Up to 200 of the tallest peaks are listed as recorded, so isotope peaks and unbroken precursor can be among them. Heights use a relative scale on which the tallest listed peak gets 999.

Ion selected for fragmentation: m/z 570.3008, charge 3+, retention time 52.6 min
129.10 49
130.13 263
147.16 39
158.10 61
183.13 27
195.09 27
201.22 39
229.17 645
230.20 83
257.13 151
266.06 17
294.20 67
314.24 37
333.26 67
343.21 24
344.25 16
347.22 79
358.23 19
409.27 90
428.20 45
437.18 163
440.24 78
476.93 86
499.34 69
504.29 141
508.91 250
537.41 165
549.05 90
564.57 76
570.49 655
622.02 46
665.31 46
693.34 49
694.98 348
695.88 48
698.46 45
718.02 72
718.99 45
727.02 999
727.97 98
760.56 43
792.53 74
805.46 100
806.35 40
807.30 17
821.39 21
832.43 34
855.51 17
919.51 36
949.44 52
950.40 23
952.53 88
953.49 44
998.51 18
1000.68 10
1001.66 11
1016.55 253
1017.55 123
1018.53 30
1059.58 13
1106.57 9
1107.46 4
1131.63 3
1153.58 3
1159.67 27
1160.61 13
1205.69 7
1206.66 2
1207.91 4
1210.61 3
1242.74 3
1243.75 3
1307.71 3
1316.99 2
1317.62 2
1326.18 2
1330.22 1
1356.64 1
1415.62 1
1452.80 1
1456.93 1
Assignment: (+26.02)-VMGNAGHPSSLKPIM(+15.99)K, strong, 85%
Precursor error: +0.3 ppm
Matched intensity: 55%
Residues whose order the peaks leave open: G6-H7, S10-K12, P13-I14
Fragment assignments: 130.13 [y1-NH3], 147.16 [y1], 229.17 [a2], 257.13 [b2], 294.20 [y2], 314.24 [b3], 347.22 [b7++], 428.20 [b4], 499.34 [b5], 504.29 [y4], 508.91 [y9++], 564.57 [parent-H2O+++], 665.31 [a7], 693.34 [b7], 698.46 [y13++], 718.02 [y14-H2O++], 727.02 [y14++], 792.53 [y15++], 832.43 [y7], 919.51 [y8], 1016.55 [y9], 1017.55 [y9 isotope], 1210.61 [y11], 1452.80 [y14]

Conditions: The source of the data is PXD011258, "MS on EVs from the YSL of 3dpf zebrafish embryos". Sample origin: Danio rerio. Protease used: trypsin. Mass spectrometer: LTQ Orbitrap. Fragmentation method: HCD. Low-resolution MS/MS; allow 0.5 m/z on fragment masses.